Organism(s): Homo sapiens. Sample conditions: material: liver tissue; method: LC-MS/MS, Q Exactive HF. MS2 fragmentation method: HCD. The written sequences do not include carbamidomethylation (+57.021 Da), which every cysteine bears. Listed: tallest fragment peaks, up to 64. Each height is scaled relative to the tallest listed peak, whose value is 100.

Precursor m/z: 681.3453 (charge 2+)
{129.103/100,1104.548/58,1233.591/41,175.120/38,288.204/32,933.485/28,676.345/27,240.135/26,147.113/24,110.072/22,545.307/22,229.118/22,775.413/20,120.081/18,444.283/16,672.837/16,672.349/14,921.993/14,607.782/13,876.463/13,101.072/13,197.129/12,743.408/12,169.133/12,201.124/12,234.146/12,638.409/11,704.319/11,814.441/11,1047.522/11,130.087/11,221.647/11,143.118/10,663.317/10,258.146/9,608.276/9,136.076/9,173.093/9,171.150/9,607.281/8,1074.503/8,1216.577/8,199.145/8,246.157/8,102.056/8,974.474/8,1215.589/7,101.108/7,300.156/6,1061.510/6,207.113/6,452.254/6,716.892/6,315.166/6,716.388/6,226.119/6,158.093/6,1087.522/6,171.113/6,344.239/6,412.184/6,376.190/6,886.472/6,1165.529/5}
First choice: KEGNGTVMGAEIR (probable) / KEGNGTVMGAELR (unlikely)
The I/L forms fit the peaks equally well.
Mods: none
Elemental formula: C55H96N18O20S
Calculated mass: 1360.6769 Da
Precursor error: -0.6 ppm
Explained intensity: 45%
Neutral mass: 1360.676 Da
Stretches of unproven order: G9-E11
Peak identities (first sequence):
101.108 → a1
102.056 → imm E
158.093 → y1-17
175.120 → y1
201.124 → internal TV
240.135 → b2-18
258.146 → b2
288.204 → y2
315.166 → b3
412.184 → b4-17
545.307 → y5
672.349 → parent-18^2
672.837 → parent-17^2
676.345 → y6
775.413 → y7
876.463 → y8
933.485 → y9
1047.522 → y10
1087.522 → y11-17
1104.548 → y11
1215.589 → y12-18
1216.577 → y12-17
1233.591 → y12